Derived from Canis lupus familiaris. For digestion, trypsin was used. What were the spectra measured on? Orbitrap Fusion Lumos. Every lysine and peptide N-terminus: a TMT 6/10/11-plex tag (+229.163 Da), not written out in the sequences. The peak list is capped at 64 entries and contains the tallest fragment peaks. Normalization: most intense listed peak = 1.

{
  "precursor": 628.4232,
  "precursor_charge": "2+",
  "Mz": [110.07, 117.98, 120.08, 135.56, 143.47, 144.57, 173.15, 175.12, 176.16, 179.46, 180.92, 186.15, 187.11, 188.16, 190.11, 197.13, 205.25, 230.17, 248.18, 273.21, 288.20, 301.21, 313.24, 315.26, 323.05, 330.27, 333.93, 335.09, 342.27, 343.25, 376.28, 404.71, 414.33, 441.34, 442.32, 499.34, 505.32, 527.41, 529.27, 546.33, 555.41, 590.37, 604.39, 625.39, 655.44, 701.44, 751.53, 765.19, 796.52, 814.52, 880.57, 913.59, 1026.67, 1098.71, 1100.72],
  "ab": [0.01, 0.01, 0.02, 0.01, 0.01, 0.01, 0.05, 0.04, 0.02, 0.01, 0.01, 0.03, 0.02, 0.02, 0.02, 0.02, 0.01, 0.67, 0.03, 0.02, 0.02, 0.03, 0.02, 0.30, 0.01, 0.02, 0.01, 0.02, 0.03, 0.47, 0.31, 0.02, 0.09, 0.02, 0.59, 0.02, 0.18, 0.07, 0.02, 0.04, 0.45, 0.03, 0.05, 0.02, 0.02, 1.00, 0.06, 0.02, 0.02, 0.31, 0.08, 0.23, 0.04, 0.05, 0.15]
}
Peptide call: IVLPVEK - 0.99
Mods: only the fixed ones
Theoretical neutral mass: 1254.8317 Da
Share of listed intensity explained: 84%
Taxon: Canis lupus
Precursor neutral mass: 1254.832 Da
Explained peaks: 701.44 y4, 230.17 whole tag, 442.32 b2, 343.25 b1, 555.41 b3, 814.52 y5, 376.28 y1, 315.26 a1, 913.59 y6, 505.32 y2, 414.33 a2, 880.57 b6, 527.41 a3, 751.53 b5, 604.39 y3, 796.52 y5-H2O, 197.13 int PV